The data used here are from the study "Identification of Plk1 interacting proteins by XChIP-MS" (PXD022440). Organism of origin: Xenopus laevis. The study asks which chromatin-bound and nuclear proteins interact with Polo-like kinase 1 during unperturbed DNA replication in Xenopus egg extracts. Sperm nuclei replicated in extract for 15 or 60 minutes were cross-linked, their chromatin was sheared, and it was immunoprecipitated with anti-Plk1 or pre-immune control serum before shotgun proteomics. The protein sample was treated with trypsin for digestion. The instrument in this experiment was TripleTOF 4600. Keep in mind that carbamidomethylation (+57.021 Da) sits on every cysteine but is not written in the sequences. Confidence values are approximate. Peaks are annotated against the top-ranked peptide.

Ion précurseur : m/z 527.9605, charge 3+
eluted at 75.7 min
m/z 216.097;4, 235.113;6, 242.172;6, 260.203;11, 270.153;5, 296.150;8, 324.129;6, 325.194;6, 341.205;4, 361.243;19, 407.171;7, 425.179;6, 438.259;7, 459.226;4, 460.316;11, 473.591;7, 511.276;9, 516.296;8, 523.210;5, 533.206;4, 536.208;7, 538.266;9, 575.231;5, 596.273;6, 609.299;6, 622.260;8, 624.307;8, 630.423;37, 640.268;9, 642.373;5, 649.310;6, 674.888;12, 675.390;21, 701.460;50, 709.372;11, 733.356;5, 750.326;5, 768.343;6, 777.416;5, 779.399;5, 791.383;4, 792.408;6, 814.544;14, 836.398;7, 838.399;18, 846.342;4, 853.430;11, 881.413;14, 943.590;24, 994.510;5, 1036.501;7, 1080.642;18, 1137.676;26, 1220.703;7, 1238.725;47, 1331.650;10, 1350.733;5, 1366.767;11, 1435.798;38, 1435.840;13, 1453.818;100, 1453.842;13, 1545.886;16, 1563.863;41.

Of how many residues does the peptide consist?
16 amino acid residues.

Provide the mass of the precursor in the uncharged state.
1580.860 Da, calculated as (m/z − 1.00728) × 3.

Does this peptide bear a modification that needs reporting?
No, none.

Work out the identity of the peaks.
mz,ion
260.203,y2 +LK
361.243,y3 +T
460.316,y4 +V
630.423,y6 +GI
701.460,y7 +A
814.544,y8 +I
943.590,y9 +E
1080.642,y10 +H
1137.676,y11 +G
1238.725,y12 +T
1366.767,y13 +Q
1453.818,y14 +S
216.097,b3 +GAS
768.343,b8
881.413,b9 +I
1220.703,y12-H2O
674.888,y13-H2O^2+
675.390,y13-NH3^2+
1435.798,y14-H2O
622.260,b7-NH3
750.326,b8-H2O
709.372,b15-H2O^2+
425.179,int(TGHE)

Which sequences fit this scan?
#1 GASQTGHEIAGIVTLK - almost certain

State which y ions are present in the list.
y2, y3, y4, y6, y7, y8, y9, y10, y11, y12, y13 and y14.

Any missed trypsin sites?
Missed cleavages: none.